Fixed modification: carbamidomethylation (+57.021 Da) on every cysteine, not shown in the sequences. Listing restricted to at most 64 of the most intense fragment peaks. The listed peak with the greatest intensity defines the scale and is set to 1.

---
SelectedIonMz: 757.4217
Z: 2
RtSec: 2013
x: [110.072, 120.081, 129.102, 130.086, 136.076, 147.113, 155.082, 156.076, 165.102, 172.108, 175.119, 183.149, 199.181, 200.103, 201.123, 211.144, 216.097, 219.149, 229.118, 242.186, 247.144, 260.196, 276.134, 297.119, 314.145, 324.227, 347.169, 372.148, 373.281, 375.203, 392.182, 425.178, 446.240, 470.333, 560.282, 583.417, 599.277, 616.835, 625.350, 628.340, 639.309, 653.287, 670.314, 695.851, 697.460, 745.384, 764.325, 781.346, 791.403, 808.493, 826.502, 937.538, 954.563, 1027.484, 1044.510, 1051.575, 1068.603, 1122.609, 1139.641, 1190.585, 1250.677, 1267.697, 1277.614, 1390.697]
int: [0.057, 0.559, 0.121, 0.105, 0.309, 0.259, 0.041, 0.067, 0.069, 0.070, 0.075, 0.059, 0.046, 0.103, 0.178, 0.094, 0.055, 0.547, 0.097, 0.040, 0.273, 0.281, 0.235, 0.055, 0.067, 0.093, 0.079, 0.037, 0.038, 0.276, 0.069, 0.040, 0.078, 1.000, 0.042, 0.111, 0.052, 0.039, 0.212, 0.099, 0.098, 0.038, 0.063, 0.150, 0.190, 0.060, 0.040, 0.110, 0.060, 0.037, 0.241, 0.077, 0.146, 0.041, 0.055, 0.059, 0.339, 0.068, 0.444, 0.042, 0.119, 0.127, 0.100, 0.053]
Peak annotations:
- y(1), 147.11
- y(2), 260.20
- y(3), 373.28
- y(4), 470.33
- y(5), 583.42
- y(6), 697.46
- y(7), 826.50
- y(8), 954.56
- y(9), 1068.60
- y(10), 1139.64
- y(11), 1267.70
- b(2), 247.14
- b(3), 375.20
- b(4), 446.24
- b(5), 560.28
- b(9), 1044.51
- y(1)-H2O, 129.10
- y(1)-NH3, 130.09
- y(2)-H2O, 242.19
- y(7)-H2O, 808.49
- y(8)-NH3, 937.54
- y(9)-NH3, 1051.58
- y(10)-NH3, 1122.61
- y(11)-NH3, 1250.68
- y(11)-H2O 2+, 625.35
- b(9)-NH3, 1027.48
- a(2), 219.15
- internal QA-CO, 172.11
- internal LP-CO, 183.15
- internal QA, 200.10
- internal LP, 211.14
- internal FQ, 276.13
- internal QAN, 314.15
- internal LPI, 324.23
- internal FQA, 347.17
- internal NQE, 372.15
- imm F, 120.08
Likeliest peptide: VFQANQENLPILK
Confidence: 99%
Modifications: none
Formula: C69H112N18O20
Bonds covered: 11 of 12
From protein: Sodium/potassium-transporting ATPase subunit alpha-1 (ATP1A1, P05023)
Taxon: Homo sapiens
Neutral mass: 1512.829 Da
Order not fixed by the main ion series: V1-F2

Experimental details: The sample was obtained from Homo sapiens. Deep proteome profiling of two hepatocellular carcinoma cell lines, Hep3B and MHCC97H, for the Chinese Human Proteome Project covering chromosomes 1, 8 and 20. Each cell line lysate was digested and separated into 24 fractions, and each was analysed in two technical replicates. Sample conditions: run type: fraction series; strain: Hep3B; material: cells; health: hepatocellular carcinoma; method: Q Exactive, data-dependent LC-MS/MS; fraction: fraction 11. The spectra were recorded with HCD fragmentation.